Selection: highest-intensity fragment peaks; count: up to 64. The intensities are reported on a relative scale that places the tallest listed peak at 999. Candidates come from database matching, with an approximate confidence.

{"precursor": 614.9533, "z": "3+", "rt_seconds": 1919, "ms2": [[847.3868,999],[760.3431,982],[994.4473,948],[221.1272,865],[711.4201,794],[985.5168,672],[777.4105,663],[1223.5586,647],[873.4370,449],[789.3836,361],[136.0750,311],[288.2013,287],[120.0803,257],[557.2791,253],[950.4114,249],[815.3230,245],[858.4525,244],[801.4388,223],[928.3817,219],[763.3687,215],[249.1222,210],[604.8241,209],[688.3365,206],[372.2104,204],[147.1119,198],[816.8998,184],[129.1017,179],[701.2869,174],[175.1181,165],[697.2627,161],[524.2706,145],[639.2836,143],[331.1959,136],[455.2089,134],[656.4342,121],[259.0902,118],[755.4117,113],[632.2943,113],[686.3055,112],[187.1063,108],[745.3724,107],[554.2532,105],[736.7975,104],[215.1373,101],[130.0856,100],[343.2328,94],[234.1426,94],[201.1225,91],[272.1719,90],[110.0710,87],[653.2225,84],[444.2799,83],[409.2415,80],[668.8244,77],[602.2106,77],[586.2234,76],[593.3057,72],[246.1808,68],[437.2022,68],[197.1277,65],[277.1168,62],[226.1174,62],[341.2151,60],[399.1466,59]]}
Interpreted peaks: 110.0710 = imm(H), 120.0803 = imm(F), 129.1017 = y1-H2O+, 130.0856 = y1-NH3+, 136.0750 = imm(Y), 147.1119 = y1+, 221.1272 = a2+, 246.1808 = y2+, 249.1222 = b2+, 409.2415 = y3+, 524.2706 = y4+, 668.8244 = y11++, 847.3868 = y7+, 994.4473 = y8+, 1223.5586 = y10+
Candidate peptides:
1) TFEEITQFHADDYVK (almost certain, 99%)
Theoretical neutral mass: 1841.8472 Da
Precursor error: -4.9 ppm
Matched intensity: 35%
Bonds covered: 9 of 14
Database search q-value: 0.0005
Protein match: histone deacetylase (PPAR00522_LOCUS11187, A0A7S0UYE8)
Protein positions: 57-71
Observed mass: 1841.838 Da

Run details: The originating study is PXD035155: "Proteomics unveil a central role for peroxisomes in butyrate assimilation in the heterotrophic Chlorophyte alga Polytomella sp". The sample derives from Polytomella sp. SAG 198.80. The sample: strain: SAG 198.80; material: cells; medium: HAP medium with acetate (1 gC/L); time: exponential growth phase. Digestion was done with trypsin. MS instrument: Q Exactive HF.